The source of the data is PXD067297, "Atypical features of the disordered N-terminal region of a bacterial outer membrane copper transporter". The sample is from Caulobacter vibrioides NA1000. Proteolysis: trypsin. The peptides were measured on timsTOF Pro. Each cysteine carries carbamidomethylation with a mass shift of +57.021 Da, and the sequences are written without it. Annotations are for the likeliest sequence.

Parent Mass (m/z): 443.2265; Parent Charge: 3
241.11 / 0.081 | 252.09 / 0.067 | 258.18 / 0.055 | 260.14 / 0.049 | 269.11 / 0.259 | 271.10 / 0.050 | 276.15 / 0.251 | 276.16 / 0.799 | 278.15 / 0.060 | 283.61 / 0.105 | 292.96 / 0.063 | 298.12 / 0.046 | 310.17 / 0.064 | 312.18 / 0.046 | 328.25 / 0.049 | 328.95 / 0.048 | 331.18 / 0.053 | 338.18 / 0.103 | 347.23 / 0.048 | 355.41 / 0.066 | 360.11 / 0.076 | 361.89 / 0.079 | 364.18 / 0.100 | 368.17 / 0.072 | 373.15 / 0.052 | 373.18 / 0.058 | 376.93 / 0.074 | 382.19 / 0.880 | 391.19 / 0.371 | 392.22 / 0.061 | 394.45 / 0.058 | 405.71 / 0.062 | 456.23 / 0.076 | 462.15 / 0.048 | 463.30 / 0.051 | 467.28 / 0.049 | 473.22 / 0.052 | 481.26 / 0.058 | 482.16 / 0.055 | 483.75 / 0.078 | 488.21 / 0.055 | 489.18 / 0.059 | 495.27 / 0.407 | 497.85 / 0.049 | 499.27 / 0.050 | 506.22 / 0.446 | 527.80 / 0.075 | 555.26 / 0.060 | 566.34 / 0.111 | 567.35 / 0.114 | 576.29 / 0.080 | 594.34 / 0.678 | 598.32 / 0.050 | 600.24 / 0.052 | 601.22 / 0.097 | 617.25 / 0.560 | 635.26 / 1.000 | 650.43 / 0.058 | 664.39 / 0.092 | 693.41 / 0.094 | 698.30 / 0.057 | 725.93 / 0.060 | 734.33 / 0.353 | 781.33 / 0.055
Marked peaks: y2 +TR = 276.16, y3 +D = 391.19, y4 +D = 506.22, y5 +E = 635.26, y6 +V = 734.33, b2 +MH = 269.11, b3 +I = 382.19, b4 +L = 495.27, b5 +V = 594.34, b6 +V = 693.41, y3-H2O = 373.18, y4-H2O = 488.21, y4-NH3 = 489.18, y5-H2O = 617.25, b3-H2O = 364.18, a2 = 241.11, a4 = 467.28, internal HILV = 463.30
Proposed peptides:
- MHILVVEDDTR, 99%
Formula: C56H94N16O19S; Theoretical neutral mass: 1326.6602 Da; Matched intensity: 66%; Bond coverage: 8 of 10; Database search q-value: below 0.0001; From protein: Two-component response regulator protein (CCNA_01351, A0A0H3C6A7); Location: 1-11; Order not fixed by the main ion series: M1-H2, T10-R11